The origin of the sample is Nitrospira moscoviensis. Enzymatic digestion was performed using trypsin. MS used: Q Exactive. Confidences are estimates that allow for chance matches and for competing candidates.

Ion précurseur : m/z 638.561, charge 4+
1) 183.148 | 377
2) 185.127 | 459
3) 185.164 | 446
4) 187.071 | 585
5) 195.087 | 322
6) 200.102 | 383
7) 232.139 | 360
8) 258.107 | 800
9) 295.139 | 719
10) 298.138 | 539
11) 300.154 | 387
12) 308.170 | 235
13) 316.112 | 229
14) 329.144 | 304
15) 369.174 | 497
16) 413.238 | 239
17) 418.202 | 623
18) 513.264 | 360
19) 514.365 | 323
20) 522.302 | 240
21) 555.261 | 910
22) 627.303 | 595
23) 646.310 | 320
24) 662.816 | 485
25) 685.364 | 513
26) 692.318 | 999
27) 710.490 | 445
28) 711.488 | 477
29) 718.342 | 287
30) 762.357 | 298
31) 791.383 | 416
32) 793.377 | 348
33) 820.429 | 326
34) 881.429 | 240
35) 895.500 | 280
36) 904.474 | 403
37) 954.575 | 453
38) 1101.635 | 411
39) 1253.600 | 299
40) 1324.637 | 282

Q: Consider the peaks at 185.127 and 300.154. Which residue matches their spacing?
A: With a residue mass of 115.027, aspartate (D) matches the gap of 115.027.

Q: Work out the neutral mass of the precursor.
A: 2550.215 Da [(m/z − 1.00728) × 4].

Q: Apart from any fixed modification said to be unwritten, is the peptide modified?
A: No, there is none to report.

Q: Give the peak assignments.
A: 232.139 y2, 418.202 y4, 555.261 y5, 692.318 y6, 791.383 y7, 904.474 y8, 1253.600 y11, 627.303 y11++, 1324.637 y12, 662.816 y12++, 762.357 y14++, 185.127 b2, 300.154 b3, 513.264 b6, 881.429 b10, 718.342 y13-NH3++, 187.071 internal AD, 195.087 internal HG, 200.102 internal AQ, 258.107 internal ADA, 298.138 internal PAE, 329.144 internal ADAA, 369.174 internal APAE

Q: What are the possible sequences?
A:
1. LADAAAPAEAFAQAGYELVHHGEGR	high

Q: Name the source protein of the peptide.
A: Exodeoxyribonuclease III Xth (NITMOv2_1379, A0A0K2GA03), residues 37 to 61.

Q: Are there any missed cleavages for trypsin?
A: It has none.

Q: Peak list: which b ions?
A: b2, b3, b6 and b10.